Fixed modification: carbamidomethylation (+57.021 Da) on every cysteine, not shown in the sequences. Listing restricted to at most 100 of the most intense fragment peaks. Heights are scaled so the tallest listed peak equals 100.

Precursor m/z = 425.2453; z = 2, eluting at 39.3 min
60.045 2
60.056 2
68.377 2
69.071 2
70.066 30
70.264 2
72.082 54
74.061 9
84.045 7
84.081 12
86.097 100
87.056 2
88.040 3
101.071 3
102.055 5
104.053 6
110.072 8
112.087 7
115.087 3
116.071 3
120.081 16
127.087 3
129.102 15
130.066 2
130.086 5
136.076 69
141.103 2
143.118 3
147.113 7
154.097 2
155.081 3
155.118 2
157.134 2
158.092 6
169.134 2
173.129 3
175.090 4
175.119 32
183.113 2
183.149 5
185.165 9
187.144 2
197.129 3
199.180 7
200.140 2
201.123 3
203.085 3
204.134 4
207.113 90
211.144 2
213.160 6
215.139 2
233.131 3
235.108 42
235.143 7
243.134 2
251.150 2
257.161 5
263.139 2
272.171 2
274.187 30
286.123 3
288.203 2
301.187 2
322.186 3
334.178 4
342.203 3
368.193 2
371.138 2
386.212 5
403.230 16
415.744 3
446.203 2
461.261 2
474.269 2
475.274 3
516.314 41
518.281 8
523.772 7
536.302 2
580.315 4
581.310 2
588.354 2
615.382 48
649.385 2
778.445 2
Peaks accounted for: 86.097 is imm L/I, 207.113 is a2, 136.076 is imm Y, 72.082 is imm V, 615.382 is y5, 235.108 is b2, 516.314 is y4, 175.119 is y1, 274.187 is y2, 403.230 is y3, 185.165 is int VL-CO, 84.045 is imm E-H2O, 112.087 is imm R-NH3, 235.143 is int YV-CO, 158.092 is y1-NH3, 213.160 is int VL, 257.161 is y2-NH3, 102.055 is imm E, 334.178 is b3, 342.203 is int VLE, 263.139 is int YV, 215.139 is int LE-CO, 243.134 is int LE, 778.445 is y6
ID: AYVLEVR
Match probability: 0.99
Modified residues: none; Precursor mass error: +0.5 ppm; Cleavages seen: 6 of 6; Protein: Transcription termination/antitermination protein NusA (nusA, A0A1D7X9W7); Species: Neomoorella thermoacetica; Precursor neutral mass: 848.476 Da; Residues whose order the peaks leave open: none

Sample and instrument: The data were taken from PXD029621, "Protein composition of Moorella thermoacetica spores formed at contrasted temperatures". The sample material stems from Moorella thermoacetica ATCC 39073. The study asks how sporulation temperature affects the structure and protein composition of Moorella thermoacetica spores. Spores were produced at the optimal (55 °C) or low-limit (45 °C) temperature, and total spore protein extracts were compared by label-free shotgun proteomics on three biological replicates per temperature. Conditions of this sample: strain: ATCC 39073; material: spores; treatment: sporulation at 55 °C; medium: meat liver agar; extract: total spore protein extract. Proteins were subjected to digestion with trypsin. Fragmentation by HCD; spectra measured on Exactive Plus.